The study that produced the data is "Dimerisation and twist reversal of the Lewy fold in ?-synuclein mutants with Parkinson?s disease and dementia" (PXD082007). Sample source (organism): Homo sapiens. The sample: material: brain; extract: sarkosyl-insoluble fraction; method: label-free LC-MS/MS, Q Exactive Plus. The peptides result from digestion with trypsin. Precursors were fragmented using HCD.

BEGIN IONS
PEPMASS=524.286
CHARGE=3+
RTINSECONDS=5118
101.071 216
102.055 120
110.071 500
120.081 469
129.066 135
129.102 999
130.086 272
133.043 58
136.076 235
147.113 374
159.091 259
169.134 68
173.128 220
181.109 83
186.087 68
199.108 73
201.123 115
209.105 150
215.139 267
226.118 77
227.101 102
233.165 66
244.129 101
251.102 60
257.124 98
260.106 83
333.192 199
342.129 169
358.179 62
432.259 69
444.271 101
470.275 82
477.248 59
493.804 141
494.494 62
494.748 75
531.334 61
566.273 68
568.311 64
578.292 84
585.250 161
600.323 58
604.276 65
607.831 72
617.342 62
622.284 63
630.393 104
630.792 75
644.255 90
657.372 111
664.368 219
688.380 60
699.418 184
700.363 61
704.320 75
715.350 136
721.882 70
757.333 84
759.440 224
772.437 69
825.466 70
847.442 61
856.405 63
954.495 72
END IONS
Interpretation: KDPEDVKEVVVWK
Match probability: 99%
Modified residues: none | Theoretical neutral mass: 1569.8403 Da | Cleavages seen: 10 of 12 | Residues whose order the peaks leave open: P3-D5
Annotated peaks: {"102.055": "immonium E", "129.102": "y1-H2O", "130.086": "y1-NH3", "147.113": "y1", "159.091": "immonium W", "226.118": "b2-H2O", "227.101": "b2-NH3", "244.129": "b2", "333.192": "y2", "342.129": "internal DPE", "432.259": "y3", "444.271": "y7++", "493.804": "y8++", "531.334": "y4", "585.250": "b5", "630.393": "y5", "664.368": "y11++", "721.882": "y12++", "759.440": "y6"}